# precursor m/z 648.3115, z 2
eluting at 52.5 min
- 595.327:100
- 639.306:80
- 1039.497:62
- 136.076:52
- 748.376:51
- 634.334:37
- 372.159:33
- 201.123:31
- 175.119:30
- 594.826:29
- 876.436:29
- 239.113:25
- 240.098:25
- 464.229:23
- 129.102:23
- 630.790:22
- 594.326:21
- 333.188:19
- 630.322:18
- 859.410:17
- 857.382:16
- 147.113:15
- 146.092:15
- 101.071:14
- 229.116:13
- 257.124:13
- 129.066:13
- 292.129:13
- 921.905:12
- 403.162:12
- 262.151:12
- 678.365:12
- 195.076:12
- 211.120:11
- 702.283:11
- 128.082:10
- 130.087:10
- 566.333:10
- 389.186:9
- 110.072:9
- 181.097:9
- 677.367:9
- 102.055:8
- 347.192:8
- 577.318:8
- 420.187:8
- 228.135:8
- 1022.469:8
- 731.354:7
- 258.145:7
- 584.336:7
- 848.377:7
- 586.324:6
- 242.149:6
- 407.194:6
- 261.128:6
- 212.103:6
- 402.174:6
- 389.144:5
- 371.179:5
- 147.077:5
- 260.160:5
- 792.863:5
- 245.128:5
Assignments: 101.07: a1 | 136.08: immonium Y | 175.12: y1 | 239.11: b2-H2O | 240.10: b2-NH3 | 257.12: b2 | 262.15: y2 | 292.13: internal QY | 333.19: y3 | 402.17: b3-H2O | 403.16: b3-NH3 | 420.19: b3 | 464.23: y4 | 577.32: y5 | 634.33: y6 | 639.31: precursor-H2O++ | 702.28: b6-NH3 | 731.35: y7-NH3 | 748.38: y7 | 859.41: y8-NH3 | 876.44: y8 | 1022.47: y9-NH3 | 1039.50: y9
Putative peptide: QQYQNGLMASR
Assignment confidence: secure
Formula: C53H86N18O18S; Theoretical neutral mass: 1294.6088 Da; Precursor mass error: -0.3 ppm; Share of listed intensity explained: 50%; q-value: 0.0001; Taxon: Mus musculus

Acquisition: Sample origin: Mus musculus. Sample details: genotype: wild type; material: intestine; extract: integral membrane fraction (carbonate-extracted); time: adult. Digestion protease: trypsin.